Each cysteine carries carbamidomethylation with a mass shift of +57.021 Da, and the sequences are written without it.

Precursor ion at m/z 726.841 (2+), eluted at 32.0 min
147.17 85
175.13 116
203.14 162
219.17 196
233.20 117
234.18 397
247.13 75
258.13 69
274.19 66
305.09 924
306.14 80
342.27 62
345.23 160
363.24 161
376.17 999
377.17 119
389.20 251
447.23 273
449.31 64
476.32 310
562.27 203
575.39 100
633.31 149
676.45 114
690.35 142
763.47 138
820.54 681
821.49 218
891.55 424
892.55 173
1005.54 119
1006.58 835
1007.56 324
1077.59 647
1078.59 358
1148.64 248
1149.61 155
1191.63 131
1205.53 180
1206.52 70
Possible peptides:
1) (ac)-MMAADAGSTVLESK | firm, 99%
Explained intensity: 84%; Backbone bonds with an ion: 12 of 13; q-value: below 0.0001; Protein's organism: Nitrosopumilus maritimus; Neutral mass: 1451.667 Da
Fragment annotation: 147.17 is y_1; 234.18 is y_2; 305.09 is b_2; 345.23 is y_3-H2O; 363.24 is y_3; 376.17 is b_3; 377.17 is b_3 M+1; 447.23 is b_4; 476.32 is y_4; 562.27 is b_5; 575.39 is y_5; 633.31 is b_6; 676.45 is y_6; 690.35 is b_7; 763.47 is y_7; 820.54 is y_8; 821.49 is y_8 M+1; 891.55 is y_9; 892.55 is y_9 M+1; 1006.58 is y_10; 1007.56 is y_10 M+1; 1077.59 is y_11; 1078.59 is y_11 M+1; 1148.64 is y_12; 1149.61 is y_12 M+1; 1191.63 is a_12

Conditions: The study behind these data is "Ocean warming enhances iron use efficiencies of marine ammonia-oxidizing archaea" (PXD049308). The sample was taken from Nitrosopumilus maritimus SCM1. Sample details: strain: SCM1; material: whole cells; medium: trace metal clean medium with 1 mM ammonia. Proteins were subjected to digestion with trypsin. The data come from Orbitrap Fusion. Fragment masses are of low resolution, good to about 0.5 m/z.